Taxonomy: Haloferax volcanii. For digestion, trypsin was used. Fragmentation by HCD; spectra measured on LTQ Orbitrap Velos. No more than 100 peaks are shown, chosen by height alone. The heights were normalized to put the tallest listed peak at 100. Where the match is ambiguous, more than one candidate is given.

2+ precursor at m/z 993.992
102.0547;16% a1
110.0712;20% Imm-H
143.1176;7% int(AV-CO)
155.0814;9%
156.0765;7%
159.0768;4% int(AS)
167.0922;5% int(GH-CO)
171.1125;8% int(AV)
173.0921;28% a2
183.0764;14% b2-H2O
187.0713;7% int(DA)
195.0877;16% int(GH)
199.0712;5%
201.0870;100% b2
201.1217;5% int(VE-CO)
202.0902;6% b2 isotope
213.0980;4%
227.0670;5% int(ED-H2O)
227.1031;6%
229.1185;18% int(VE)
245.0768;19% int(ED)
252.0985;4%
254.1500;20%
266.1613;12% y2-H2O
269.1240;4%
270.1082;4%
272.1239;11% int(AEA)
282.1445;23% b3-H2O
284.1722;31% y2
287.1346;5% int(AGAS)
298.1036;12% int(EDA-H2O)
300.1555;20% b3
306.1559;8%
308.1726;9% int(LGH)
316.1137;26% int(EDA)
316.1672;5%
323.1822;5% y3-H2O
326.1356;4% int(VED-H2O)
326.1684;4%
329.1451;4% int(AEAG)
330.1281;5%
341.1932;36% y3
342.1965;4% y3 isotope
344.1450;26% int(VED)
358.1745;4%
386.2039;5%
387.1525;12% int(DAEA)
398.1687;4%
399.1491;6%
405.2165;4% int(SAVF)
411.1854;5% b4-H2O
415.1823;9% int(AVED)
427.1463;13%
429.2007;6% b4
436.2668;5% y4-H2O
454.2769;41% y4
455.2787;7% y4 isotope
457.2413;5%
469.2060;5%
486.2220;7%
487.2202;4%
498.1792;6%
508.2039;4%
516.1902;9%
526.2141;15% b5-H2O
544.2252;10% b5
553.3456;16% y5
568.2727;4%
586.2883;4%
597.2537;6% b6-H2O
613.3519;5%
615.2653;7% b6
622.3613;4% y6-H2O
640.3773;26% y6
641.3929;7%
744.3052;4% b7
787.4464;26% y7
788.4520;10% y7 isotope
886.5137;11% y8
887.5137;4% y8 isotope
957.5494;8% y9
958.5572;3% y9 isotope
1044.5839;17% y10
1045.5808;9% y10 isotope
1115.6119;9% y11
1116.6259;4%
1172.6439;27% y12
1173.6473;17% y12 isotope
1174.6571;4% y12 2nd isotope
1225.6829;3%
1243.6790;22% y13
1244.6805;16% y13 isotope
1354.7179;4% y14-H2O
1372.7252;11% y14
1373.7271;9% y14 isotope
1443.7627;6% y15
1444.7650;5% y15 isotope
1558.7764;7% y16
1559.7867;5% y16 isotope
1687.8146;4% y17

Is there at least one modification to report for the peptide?
No.

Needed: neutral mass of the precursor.
1985.969 Da, found by subtracting 1.00728 from the m/z and multiplying the difference by 2.

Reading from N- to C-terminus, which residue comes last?
Residue: lysine (K).

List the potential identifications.
EAVEDAEAGASAVFSVLGHK
Conf.: very high

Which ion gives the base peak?
Identity of m/z 201.0870: b2 - the first 2 residues (EA), charge 1+.

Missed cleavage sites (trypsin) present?
The peptide contains none.

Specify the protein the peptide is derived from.
Heme-binding protein (FQA18_01475, A0A558GF54), residues 48 to 67 (not unique: other genes encoding it, 2).

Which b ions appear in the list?
b2, b3, b4, b5, b6 and b7.